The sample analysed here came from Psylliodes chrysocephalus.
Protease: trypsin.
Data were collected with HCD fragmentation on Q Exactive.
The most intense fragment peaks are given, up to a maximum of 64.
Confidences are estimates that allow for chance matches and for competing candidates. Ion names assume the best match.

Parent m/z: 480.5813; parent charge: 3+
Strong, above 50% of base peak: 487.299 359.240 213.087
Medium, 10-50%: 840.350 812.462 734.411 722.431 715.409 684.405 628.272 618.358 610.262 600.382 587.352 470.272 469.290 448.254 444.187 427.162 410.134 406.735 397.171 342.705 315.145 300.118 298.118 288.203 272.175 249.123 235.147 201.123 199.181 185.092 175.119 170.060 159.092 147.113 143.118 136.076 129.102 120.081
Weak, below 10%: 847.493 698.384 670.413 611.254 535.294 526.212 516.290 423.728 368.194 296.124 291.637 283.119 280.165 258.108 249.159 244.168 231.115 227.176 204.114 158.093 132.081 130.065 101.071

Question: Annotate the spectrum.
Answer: 101.071 [immonium Q], 158.093 [y1-NH3], 159.092 [immonium W], 175.119 [y1], 185.092 [PS internal], 213.087 [PD internal], 258.108 [QE internal], 288.203 [y2], 298.118 [b2-NH3], 300.118 [SPD internal], 315.145 [b2], 359.240 [y3], 397.171 [PSPD internal], 406.735 [y7 2+], 427.162 [b3-NH3], 444.187 [b3], 469.290 [y4-H2O], 470.272 [y4-NH3], 487.299 [y4], 600.382 [y5], 610.262 [b5-H2O], 628.272 [b5], 698.384 [y6-NH3], 715.409 [y6], 812.462 [y7], 840.350 [b7]

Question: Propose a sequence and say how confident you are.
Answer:
* WQEPSPDIQALR | 0.99

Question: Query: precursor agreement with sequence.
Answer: Calculated m/z 480.5808 implies an error of +1.1 ppm.

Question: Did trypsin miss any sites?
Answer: Missed sites: 0.

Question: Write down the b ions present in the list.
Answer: b2, b3, b5 and b7.